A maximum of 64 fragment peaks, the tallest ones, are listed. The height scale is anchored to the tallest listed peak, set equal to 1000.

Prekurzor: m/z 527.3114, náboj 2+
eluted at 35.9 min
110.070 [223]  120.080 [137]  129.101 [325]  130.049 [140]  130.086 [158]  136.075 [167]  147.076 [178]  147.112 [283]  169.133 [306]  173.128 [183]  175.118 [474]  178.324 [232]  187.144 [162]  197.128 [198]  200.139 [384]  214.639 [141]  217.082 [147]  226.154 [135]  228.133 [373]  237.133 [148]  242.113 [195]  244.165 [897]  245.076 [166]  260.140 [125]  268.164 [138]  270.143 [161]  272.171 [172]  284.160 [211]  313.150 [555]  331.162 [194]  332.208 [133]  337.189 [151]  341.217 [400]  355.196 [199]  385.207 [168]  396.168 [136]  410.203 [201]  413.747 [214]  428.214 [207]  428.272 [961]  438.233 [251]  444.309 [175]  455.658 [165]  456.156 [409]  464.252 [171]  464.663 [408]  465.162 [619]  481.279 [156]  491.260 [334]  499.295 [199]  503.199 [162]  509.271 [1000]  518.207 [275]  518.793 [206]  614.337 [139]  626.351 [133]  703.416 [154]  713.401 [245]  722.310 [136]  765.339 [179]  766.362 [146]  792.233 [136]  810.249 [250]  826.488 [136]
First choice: NLLVADPRR
Est. probability: 95%
Competing matches: none found
Mods: none | Chemical formula: C45H80N16O13 | Matched intensity: 23% | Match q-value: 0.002 | Protein match: BY PROTMAP: gi|472581130|gb|EMS18879.1| 40S ribosomal protein s16 [Rhodosporidium toruloides NP11] gi|647402775|emb|CDR48975.1| RHTO0S22e00452g1_1 [Rhodosporidium toruloides] (FGENESH: predicted gene_15.194, A0A0K3CQR8) | Location: 124-132
Annotation: 428.272 -> y3; 175.118 -> y1; 341.217 -> b3; 200.139 -> a2; 228.133 -> b2; 713.401 -> y6; 413.747 -> y7^2; 518.793 -> precursor-NH3^2; 614.337 -> y5; 826.488 -> y7; 626.351 -> b6

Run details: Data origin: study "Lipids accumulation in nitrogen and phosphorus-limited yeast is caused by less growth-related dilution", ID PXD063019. Species in the dataset: Yarrowia lipolytica and Rhodotorula toruloides. Conditions of this sample: strain: IFO0880; material: cells; method: label-free data-dependent acquisition, Orbitrap Fusion Lumos. For digestion, trypsin was used. The method of fragmentation was HCD.